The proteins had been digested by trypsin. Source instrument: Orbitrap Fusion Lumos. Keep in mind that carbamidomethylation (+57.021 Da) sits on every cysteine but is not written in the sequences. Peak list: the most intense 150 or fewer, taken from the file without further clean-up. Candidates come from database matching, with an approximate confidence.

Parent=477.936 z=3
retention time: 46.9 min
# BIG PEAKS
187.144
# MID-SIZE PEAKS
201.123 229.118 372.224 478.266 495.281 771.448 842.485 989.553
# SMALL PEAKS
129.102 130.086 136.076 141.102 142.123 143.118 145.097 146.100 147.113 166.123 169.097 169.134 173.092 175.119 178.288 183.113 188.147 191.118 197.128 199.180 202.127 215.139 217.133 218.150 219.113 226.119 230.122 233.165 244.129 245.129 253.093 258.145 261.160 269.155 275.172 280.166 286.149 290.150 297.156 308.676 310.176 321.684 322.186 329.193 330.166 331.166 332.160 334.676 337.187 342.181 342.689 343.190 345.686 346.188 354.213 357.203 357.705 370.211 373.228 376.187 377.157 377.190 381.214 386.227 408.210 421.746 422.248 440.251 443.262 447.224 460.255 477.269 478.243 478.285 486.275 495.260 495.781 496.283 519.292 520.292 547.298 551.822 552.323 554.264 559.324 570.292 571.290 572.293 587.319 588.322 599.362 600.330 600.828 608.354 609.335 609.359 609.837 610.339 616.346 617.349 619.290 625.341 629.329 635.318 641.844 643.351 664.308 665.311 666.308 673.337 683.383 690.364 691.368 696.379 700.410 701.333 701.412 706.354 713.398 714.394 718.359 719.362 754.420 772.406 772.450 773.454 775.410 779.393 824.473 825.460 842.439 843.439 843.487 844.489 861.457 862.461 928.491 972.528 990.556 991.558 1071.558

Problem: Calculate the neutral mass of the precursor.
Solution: 1430.786 Da, i.e. (m/z − 1.00728) × 3.

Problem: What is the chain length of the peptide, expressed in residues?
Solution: Its length is 13 residues.

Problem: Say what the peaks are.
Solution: 147.113 = y1 +K, 218.150 = y2 +A, 443.262 = y4 +PQ, 599.362 = y5 +R, 700.410 = y6 +T, 771.448 = y7 +A, 386.227 = y7 2+, 842.485 = y8 +A, 421.746 = y8 2+, 551.822 = y10 2+ +IF, 609.335 = y11 2+ +D, 215.139 = b2 +TI, 330.166 = b3 +D, 643.351 = b12 2+, 129.102 = y1-H2O, 130.086 = y1-NH3, 201.123 = y2-NH3, 683.383 = y6-NH3, 754.420 = y7-NH3, 824.473 = y8-H2O, 825.460 = y8-NH3, 600.330 = y11-H2O 2+, 600.828 = y11-NH3 2+, 197.128 = b2-H2O, 187.144 = a2, 145.097 = int. AT-CO, 173.092 = int. AT, 191.118 = int. FA-CO, 219.113 = int. FA, 226.119 = int. PQ, 229.118 = int. ID, 233.165 = int. IF-CO, 244.129 = int. AAT, 261.160 = int. IF, 290.150 = int. FAA, 297.156 = int. PQA, 329.193 = int. ATR, 376.187 = int. DIF, 447.224 = int. DIFA, 146.100 = int. AT-CO M+1, 188.147 = a2 M+1, 202.127 = y2-NH3 M+1, 230.122 = int. ID M+1, 331.166 = b3 M+1, 377.190 = int. DIF M+1, 422.248 = y8 2+ M+1, 552.323 = y10 2+ M+1, 609.837 = y11 2+ M+1, 610.339 = y11 2+ M+2, 701.412 = y6 M+1, 772.450 = y7 M+1, 773.454 = y7 M+2, 843.487 = y8 M+1, 844.489 = y8 M+2

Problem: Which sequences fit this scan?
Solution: TIDIFAATRPQAK (confidence 99%)

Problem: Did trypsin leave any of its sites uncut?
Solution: The peptide contains none.

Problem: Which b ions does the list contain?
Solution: b2, b3 and b12.